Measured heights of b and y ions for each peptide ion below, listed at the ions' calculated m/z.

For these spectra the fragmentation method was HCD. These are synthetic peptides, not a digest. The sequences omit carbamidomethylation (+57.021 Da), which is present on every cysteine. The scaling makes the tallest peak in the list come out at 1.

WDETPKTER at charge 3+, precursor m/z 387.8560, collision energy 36
860.447;0.01 y7
731.405;0.11 y6
630.357;0.99 y5
533.304;0.60 y4
488.241;0.02 y8++
430.727;0.01 y7++
405.209;1.00 y3
366.206;0.09 y6++
315.682;0.53 y5++
304.162;0.17 y2
267.156;0.05 y4++
175.119;0.59 y1

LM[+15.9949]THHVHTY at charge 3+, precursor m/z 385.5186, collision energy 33
894.422;0.03 y7
793.374;0.14 y6
735.361;0.12 b6
656.315;0.38 y5
636.292;0.22 b5
521.232;0.12 y8++
519.256;0.12 y4
499.233;0.08 b4
447.714;0.15 y7++
420.188;0.67 y3
397.191;0.29 y6++
362.174;0.11 b3
328.661;0.08 y5++
283.129;0.89 y2
261.127;0.14 b2
182.081;1.00 y1

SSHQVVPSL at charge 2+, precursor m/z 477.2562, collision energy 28
822.410;0.05 b8
735.378;0.01 b7
638.326;0.94 b6
539.257;0.75 b5
440.189;0.29 b4
415.255;0.03 y4
411.709;0.01 b8++
368.193;0.06 b7++
319.666;0.03 b6++
316.187;1.00 y3
312.130;0.07 b3
270.132;0.01 b5++
219.134;0.13 y2
175.071;0.01 b2
132.102;0.13 y1
110.071;0.02 immonium H

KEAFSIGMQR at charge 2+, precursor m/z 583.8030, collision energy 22
1038.504;1.00 y9
992.487;0.04 b9
909.461;0.84 y8
838.424;0.28 y7
691.356;0.52 y6
676.366;0.23 b6
604.324;0.24 y5
563.282;0.09 b5
519.755;0.05 y9++
491.239;0.40 y4
476.250;0.21 b4
434.218;0.06 y3
329.182;0.15 b3
303.178;0.05 y2
258.145;0.17 b2
175.119;0.12 y1

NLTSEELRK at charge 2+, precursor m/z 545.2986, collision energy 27
862.463;1.00 y7
761.415;0.45 y6
674.383;0.09 y5
488.277;0.15 y8++
431.735;0.28 y7++
329.182;0.12 b3
228.134;0.42 b2
147.113;0.14 y1

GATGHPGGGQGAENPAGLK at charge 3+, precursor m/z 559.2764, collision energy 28
948.428;0.20 b12
877.391;0.28 b11
856.452;0.77 y9
820.370;0.39 b10
799.431;0.28 y8
774.382;0.87 y17++
728.394;1.00 y7
723.858;0.45 y16++
695.347;0.14 y15++
692.311;0.29 b9
626.818;0.20 y14++
599.351;0.73 y6
578.291;0.14 y13++
521.247;0.10 b6
485.308;0.70 y5
474.718;0.21 b12++
439.199;0.41 b11++
424.194;0.17 b5
410.688;0.20 b10++
317.218;0.16 y3
230.114;0.13 b3
147.113;0.25 y1
129.066;0.36 b2

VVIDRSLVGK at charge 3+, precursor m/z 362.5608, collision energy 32
887.531;0.08 y8
783.472;0.12 b7
774.447;0.22 y7
670.388;0.01 b6
659.420;0.05 y6
503.319;0.03 y5
493.803;0.16 y9++
444.269;0.57 y8++
416.287;0.01 y4
387.727;0.09 y7++
330.214;0.11 y6++
303.203;0.14 y3
204.134;1.00 y2
199.144;0.19 b2
152.105;0.01 y3++
147.113;0.46 y1

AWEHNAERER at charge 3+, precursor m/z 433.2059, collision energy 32
774.385;0.03 y6
660.342;0.03 y5
613.787;0.29 y9++
520.747;1.00 y8++
460.263;0.04 y3
456.226;0.58 y7++
387.696;0.14 y6++
330.675;0.03 y5++
304.162;0.05 y2
258.124;0.12 b2
230.635;0.03 y3++
175.119;0.30 y1

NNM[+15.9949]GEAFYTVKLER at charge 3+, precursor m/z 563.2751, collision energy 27
1126.625;0.04 y9
1055.588;0.05 y8
908.520;0.12 y7
787.388;0.03 y13++
780.298;0.01 b7
745.457;0.15 y6
730.366;0.42 y12++
656.848;1.00 y11++
644.409;0.10 y5
633.230;0.01 b6
628.338;0.17 y10++
563.816;0.73 y9++
562.193;0.01 b5
545.341;0.15 y4
528.298;0.23 y8++
454.764;0.13 y7++
433.150;0.01 b4
417.246;0.11 y3
376.129;0.11 b3
373.232;0.08 y6++
322.708;0.02 y5++
304.162;0.03 y2
273.174;0.03 y4++
229.093;0.22 b2
175.119;0.06 y1

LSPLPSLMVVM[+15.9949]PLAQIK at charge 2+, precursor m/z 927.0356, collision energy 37
1442.811;0.13 y13
1345.758;0.05 y12
1258.726;0.04 y11
1145.642;0.14 y10
1014.602;0.18 y9
915.533;0.27 y8
816.465;0.25 y7
721.909;0.06 y13++
669.429;1.00 y6
595.345;0.02 b6
572.377;0.03 y5
508.313;0.05 b5
459.293;0.24 y4
411.260;0.09 b4
388.255;0.12 y3
298.176;0.79 b3
260.197;0.14 y2
201.123;0.15 b2
147.113;0.09 y1